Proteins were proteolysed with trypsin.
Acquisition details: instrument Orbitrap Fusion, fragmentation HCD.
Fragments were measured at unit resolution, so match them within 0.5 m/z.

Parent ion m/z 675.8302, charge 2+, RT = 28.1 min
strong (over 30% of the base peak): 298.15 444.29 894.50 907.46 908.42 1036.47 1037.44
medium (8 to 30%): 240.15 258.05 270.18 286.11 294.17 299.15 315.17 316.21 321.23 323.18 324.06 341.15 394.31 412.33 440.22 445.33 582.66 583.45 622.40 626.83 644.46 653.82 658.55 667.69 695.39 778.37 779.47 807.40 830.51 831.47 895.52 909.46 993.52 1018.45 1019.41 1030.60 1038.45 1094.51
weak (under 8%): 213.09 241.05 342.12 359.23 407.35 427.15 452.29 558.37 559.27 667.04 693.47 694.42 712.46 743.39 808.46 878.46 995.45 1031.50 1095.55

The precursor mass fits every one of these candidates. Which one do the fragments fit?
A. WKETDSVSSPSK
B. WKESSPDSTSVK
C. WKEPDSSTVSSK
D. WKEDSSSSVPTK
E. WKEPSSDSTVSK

Option C. Match counts for b and y ions: 6 for A, 7 for B, 11 for C, 6 for D and 8 for E.

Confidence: 99%
Marked peaks: y(3) at 321.23, y(7) at 695.39, y(9) at 907.46, y(10) at 1036.47, b(2) at 315.17, b(3) at 444.29, b(6) at 743.39, b(7) at 830.51, b(9) at 1030.60, y(10)-H2O at 1018.45, b(2)-NH3 at 298.15, b(3)-NH3 at 427.15, parent-H2O++ at 667.04, b(3) isotope at 445.33, b(7) isotope at 831.47, y(9) isotope at 908.42, y(10)-H2O isotope at 1019.41, b(9) isotope at 1031.50, y(10) isotope at 1037.44